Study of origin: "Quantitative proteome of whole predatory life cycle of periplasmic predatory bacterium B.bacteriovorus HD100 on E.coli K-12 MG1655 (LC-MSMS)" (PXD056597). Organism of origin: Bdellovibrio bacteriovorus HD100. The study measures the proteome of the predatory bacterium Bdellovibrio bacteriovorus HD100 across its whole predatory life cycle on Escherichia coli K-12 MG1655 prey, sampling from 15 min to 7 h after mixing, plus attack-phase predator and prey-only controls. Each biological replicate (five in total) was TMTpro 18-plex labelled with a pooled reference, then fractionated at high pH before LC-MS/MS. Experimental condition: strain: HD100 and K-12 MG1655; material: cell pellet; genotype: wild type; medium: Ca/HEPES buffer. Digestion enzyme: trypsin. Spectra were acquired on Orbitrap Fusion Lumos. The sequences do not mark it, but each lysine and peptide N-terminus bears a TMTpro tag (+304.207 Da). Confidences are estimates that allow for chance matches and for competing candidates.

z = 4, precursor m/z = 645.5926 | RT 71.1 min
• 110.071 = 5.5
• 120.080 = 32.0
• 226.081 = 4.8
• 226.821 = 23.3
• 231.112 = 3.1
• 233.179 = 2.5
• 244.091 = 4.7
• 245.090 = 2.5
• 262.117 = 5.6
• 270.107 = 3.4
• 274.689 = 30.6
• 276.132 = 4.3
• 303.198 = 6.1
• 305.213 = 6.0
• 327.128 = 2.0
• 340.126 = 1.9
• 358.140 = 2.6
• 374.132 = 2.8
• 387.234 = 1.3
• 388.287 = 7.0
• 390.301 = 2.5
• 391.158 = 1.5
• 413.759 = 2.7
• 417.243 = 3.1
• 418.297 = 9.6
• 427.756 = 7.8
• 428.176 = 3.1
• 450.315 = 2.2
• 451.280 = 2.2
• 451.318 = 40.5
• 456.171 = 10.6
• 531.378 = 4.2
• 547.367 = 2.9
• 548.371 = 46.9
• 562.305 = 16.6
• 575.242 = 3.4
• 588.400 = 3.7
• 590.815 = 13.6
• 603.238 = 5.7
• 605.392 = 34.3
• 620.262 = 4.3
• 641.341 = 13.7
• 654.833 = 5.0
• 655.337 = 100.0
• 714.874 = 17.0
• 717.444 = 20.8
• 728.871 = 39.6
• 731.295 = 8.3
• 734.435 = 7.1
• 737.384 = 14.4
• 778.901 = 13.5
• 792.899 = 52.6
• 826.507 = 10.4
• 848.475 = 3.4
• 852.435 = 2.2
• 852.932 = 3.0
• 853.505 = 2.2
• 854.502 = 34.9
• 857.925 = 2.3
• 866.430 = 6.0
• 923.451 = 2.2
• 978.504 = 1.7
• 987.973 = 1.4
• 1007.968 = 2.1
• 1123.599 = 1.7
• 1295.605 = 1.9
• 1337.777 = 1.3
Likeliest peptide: ILGEHPGDGEFQFNEGPK (almost certain)
PTMs: only the fixed ones | Elemental formula: C104[13C]14H177N25[15N]4O35 | Calculated mass: 2578.3313 Da | Precursor mass error: +3.9 ppm | Bonds covered: 15 of 17 | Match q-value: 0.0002 | Protein: Uncharacterized protein (Bd3757, Q6MH08) | Precursor neutral mass: 2578.341 Da | Order not shown by the fragments: P6-D8
Identified fragments:
m/z 110.07: immonium H
m/z 120.08: immonium F
m/z 226.08: int(NE-H2O)
m/z 244.09: int(NE)
m/z 262.12: int(FN)
m/z 270.11: int(PGD)
m/z 274.69: y2++
m/z 276.13: int(FQ)
m/z 303.20: y3++
m/z 305.21: intact tag
m/z 327.13: int(PGDG)
m/z 390.30: a1
m/z 391.16: int(FNE)
m/z 418.30: b1
m/z 427.76: b5++
m/z 451.32: y1
m/z 456.17: int(PGDGE)
m/z 531.38: b2
m/z 548.37: y2
m/z 562.31: b8++
m/z 588.40: b3
m/z 590.82: b9++
m/z 603.24: int(PGDGEF)
m/z 605.39: y3
m/z 655.34: b10++
m/z 717.44: b4
m/z 728.87: b11++
m/z 734.44: y4
m/z 792.90: b12++
m/z 826.51: a5
m/z 848.48: y5
m/z 854.50: b5
m/z 857.93: b13-NH3++
m/z 866.43: b13++
m/z 923.45: b14++
m/z 987.97: b15++
m/z 1007.97: b16-NH3++
m/z 1123.60: b8